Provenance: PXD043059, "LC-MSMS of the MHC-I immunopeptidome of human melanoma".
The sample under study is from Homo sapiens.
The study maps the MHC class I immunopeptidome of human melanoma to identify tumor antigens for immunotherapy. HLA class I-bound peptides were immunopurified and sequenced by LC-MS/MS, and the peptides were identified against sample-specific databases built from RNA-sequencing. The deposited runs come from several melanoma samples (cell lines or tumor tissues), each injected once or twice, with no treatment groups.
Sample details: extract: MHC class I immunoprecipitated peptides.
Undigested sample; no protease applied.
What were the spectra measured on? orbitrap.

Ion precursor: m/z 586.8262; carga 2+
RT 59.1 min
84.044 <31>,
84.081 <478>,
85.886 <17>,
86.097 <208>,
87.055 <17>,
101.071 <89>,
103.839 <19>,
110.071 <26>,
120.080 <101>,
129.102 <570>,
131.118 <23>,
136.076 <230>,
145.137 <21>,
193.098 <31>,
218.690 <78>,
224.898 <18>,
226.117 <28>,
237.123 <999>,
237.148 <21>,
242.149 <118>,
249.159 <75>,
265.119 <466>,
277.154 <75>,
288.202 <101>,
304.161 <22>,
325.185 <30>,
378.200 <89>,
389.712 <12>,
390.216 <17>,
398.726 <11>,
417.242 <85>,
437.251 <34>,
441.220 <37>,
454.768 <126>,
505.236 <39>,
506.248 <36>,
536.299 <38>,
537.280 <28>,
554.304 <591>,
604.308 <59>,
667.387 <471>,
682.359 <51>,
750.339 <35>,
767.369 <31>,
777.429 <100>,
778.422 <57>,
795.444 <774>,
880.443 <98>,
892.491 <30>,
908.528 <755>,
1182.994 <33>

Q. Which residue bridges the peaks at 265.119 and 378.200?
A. The separation is 113.081, consistent with leucine or isoleucine (L/I) at residue mass 113.084.

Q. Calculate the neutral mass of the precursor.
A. 1171.638 Da [(m/z − 1.00728) × 2].

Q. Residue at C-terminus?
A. Leucine or isoleucine (L/I)

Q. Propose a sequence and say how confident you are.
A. TYLQIHERI
Confidence in the match: 99%

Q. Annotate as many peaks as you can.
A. y2 = 288.202, y3 = 417.242, y4 = 554.304, y5 = 667.387, y6 = 795.444, y7 = 908.528, y7^2 = 454.768, y8^2 = 536.299, b2 = 265.119, b3 = 378.200, y4-NH3 = 537.280, y6-H2O = 777.429, y6-NH3 = 778.422, y6-NH3^2 = 389.712, a2 = 237.123, internal-LQ = 242.149, internal-YL-CO = 249.159, internal-YL = 277.154, immonium E-H2O = 84.044, immonium L/I = 86.097, immonium Q = 101.071, immonium H = 110.071, immonium Y = 136.076

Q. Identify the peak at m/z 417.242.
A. m/z 417.242 is y3: the last 3 residues (ERI), charge 1+.

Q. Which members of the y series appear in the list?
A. y2, y3, y4, y5, y6, y7 and y8.

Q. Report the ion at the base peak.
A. m/z 237.123 = a2; the first 2 residues (TY), charge 1+, minus CO.